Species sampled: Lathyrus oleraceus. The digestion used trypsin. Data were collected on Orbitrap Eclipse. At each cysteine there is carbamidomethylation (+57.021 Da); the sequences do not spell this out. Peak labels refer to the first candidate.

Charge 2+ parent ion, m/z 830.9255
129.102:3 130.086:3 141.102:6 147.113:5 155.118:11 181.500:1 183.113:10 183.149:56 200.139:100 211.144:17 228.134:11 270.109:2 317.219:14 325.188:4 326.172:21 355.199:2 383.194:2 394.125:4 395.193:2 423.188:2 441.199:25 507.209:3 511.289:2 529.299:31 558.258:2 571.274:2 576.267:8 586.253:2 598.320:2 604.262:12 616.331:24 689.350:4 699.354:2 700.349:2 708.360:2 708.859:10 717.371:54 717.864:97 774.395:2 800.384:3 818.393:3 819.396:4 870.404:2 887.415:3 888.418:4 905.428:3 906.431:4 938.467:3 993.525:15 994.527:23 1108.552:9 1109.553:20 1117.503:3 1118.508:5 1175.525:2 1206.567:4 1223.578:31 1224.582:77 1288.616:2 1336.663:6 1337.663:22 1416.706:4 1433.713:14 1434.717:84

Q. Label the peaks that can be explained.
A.
- y1 +K, 147.113
- y3 +GL, 317.219
- y5 +PD, 529.299
- y6 +S, 616.331
- y7 +T, 717.371
- y9 +YL, 993.525
- y10 +D, 1108.552
- y11 +D, 1223.578
- y12 +I, 1336.663
- y13 +P, 1433.713
- b2 +NI, 228.134
- b3 +P, 325.188
- y1-18, 129.102
- y1-17, 130.086
- y5-18, 511.289
- y6-18, 598.320
- y7-17, 700.349
- y13-18^2, 708.360
- a2, 200.139
- internal-PDG, 270.109
- internal-PID, 326.172
- internal-PDGL, 383.194
- internal-DDY, 394.125
- internal-PIDD, 441.199
- internal-IDDY, 507.209
- internal-PIDDY, 604.262

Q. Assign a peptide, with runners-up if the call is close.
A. NIPIDDYLTSPDGLK (high, 99%)

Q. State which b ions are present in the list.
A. b2 and b3.